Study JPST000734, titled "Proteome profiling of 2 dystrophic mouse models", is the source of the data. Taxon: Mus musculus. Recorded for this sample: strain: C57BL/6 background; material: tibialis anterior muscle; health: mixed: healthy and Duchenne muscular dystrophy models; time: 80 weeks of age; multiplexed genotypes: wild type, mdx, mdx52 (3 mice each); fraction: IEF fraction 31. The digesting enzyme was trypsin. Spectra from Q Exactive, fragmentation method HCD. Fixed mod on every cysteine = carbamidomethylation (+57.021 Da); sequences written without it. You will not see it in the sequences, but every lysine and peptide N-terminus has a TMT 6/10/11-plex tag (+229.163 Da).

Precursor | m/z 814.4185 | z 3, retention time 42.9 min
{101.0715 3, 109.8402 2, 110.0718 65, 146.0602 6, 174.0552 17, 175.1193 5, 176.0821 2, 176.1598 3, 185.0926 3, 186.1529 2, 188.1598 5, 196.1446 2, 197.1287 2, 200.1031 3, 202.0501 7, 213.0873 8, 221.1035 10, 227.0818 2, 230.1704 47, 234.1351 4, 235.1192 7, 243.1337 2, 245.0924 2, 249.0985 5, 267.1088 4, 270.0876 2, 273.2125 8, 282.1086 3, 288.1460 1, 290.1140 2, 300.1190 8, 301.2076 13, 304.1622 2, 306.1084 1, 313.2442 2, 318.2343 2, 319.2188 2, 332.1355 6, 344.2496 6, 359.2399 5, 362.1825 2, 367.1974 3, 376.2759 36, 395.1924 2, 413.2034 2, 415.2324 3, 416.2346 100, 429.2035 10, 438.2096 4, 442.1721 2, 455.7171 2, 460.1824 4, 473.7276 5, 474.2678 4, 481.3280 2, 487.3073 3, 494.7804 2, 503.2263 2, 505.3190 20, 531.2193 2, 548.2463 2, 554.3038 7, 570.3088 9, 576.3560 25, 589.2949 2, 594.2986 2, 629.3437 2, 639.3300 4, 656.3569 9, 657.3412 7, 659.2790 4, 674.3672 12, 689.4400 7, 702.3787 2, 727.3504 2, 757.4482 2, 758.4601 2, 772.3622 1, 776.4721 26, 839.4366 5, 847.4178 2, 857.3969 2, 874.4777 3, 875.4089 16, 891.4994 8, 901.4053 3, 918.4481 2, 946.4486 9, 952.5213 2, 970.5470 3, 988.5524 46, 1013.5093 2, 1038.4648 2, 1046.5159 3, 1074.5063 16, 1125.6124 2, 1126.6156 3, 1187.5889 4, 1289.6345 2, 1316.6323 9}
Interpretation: ADPGSW[+31.9898]AQLEHPDSLAEK (confidence 0.90)
PTMs: dioxidation on W6; Chemical formula: C101[13C]8H167N25[15N]2O36; Calculated monoisotopic mass: 2440.2276 Da; Error: +2.5 ppm; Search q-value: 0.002; Protein match: Integrin beta-1-binding protein 2 (Itgb1bp2, Q9R000); Position in protein: 296-313; Precursor neutral mass: 2440.234 Da; Order taken from the database: P3-G4
What each peak is:
imm. Q	101.0715
imm. H	110.0718
internal DP-CO	185.0926
internal AQ	200.1031
internal DP	213.0873
whole tag	230.1704
internal HP	235.1192
internal LE	243.1337
internal EH-H2O	249.0985
internal EH	267.1088
a1	273.2125
internal PDS-H2O	282.1086
internal W[+31.9898]A	290.1140
internal PDS	300.1190
b1	301.2076
internal SW[+31.9898]	306.1084
y1	376.2759
internal PDSL	413.2034
b2	416.2346
internal PGSW[+31.9898]	460.1824
y2-H2O	487.3073
y7^2+	494.7804
y2	505.3190
internal PGSW[+31.9898]A	531.2193
y8-H2O^2+	554.3038
b4	570.3088
y3	576.3560
a5	629.3437
b5-H2O	639.3300
b5	657.3412
internal PGSW[+31.9898]AQ	659.2790
y4	689.4400
b11^2+	727.3504
y5-H2O	758.4601
y5	776.4721
a6	847.4178
b6-H2O	857.3969
y6-NH3	874.4777
b6	875.4089
y6	891.4994
a7	918.4481
b7	946.4486
y7-H2O	970.5470
y7	988.5524
y16^2+	1013.5093
a8	1046.5159
b8	1074.5063
y8	1125.6124
y8 isotope	1126.6156
b9	1187.5889
b10	1316.6323